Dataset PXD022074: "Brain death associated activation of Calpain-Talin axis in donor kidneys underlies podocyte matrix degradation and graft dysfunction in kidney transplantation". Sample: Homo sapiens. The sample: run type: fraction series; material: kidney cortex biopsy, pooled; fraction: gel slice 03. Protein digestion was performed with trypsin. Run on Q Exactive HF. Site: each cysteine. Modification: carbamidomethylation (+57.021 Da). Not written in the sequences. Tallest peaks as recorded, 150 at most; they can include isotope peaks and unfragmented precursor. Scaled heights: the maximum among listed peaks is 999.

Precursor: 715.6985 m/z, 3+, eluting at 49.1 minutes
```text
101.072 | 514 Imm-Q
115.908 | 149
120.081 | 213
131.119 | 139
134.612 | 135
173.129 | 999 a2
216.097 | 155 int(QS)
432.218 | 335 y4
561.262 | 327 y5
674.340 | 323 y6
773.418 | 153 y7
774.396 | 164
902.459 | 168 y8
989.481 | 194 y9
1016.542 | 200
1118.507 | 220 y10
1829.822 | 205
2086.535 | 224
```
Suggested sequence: SLQSQLQNKESEVLEGAER, strong
PTMs: none
Elemental formula: C88H149N27O35
Source protein: Golgin subfamily B member 1 (GOLGB1, Q14789)